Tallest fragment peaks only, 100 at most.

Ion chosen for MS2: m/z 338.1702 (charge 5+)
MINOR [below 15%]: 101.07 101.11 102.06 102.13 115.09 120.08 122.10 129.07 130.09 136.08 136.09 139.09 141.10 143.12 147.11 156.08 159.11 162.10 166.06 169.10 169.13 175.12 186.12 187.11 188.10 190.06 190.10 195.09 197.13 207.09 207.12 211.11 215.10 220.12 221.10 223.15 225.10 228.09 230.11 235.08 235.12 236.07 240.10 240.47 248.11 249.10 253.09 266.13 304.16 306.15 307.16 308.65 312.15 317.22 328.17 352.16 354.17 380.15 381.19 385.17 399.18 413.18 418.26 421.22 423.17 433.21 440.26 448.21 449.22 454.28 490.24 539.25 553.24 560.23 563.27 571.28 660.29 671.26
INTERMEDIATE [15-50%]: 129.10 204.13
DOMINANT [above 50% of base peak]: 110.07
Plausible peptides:
1) PVDHPHGGGNHQHIGK - almost certain
PTMs: none
Explained intensity: 68%
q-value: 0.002
Protein match: Ribosomal 60S subunit protein L2B (DASC09_063810, A0AAV5QVW7)
Peptide ends: one end was not made by the enzyme
Stretches of unproven order: P1-V2, H6-N10
Fragment annotation: y1 = 147.11; y2 = 204.13; y3 = 317.22; y3^2+ = 159.11; y4 = 454.28; y6^3+ = 240.47; y11^3+ = 381.19; b2 = 197.13; b3 = 312.15; b4 = 449.22; b11^2+ = 553.24; y1-H2O = 129.10; y1-NH3 = 130.09; y2-H2O = 186.12; y2-NH3 = 187.11; a2 = 169.13; a4 = 421.22; internal HG = 195.09; internal HP-CO = 207.12; internal VD = 215.10; internal DH-CO = 225.10; internal HP = 235.12; internal DH = 253.09; internal HQ = 266.13; internal VDH = 352.16; immonium Q = 101.07; immonium K = 101.11; immonium H = 110.07

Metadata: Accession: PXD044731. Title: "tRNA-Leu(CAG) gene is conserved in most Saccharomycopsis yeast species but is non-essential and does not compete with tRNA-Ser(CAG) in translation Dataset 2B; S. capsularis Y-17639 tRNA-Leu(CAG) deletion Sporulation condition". Biological source: Saccharomycopsis capsularis. Cells scraped from YM agar after 24 days; Preomics iST lysis, LysC/trypsin digestion, optional iST fractionation; C18 nanoLC (60 or 180 min gradient) on Q Exactive, data-dependent top-12 HCD. Sample conditions: strain: NRRL Y-17639; genotype: tRNA-Leu(CAG) deletion; material: cells; treatment: sporulation condition; medium: YM agar; time: 24 days at 25 °C. The protease here was trypsin. The instrument used was Q Exactive. Fragment peaks have been charge-reduced to 1+ wherever their charge could be determined.